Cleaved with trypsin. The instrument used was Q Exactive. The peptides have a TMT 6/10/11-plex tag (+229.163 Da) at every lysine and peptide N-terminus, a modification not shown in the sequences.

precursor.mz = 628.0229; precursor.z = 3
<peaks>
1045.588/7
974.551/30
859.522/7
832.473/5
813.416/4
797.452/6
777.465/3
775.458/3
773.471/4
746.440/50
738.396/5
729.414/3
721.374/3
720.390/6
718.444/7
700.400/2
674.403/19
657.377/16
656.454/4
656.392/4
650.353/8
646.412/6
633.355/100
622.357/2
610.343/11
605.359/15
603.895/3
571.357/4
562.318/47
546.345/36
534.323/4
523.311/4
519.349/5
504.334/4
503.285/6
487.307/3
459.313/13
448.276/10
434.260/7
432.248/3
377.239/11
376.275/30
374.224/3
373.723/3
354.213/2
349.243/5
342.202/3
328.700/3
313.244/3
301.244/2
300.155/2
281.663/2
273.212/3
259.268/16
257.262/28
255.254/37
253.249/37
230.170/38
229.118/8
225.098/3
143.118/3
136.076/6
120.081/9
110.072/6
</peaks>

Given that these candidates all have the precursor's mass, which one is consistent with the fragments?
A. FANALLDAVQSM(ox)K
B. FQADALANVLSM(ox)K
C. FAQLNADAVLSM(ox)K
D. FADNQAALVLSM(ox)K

Option A, FANALLDAVQSM(ox)K.

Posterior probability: 0.99
Marked peaks: 120.08: Imm-F; 229.12: internal-LD; 230.17: intact tag; 300.16: internal-LDA; 342.20: internal-LLD; 349.24: a1; 376.28: y1; 377.24: b1; 448.28: b2; 459.31: y2-64; 523.31: y2; 534.32: a3; 546.35: y3-64; 562.32: b3; 605.36: a4; 610.34: y3; 633.36: b4; 674.40: y4-64; 718.44: a5; 720.39: y4-18; 721.37: y4-17; 729.41: b5-17; 738.40: y4; 746.44: b5; 773.47: y5-64; 859.52: b6; 974.55: b7; 1045.59: b8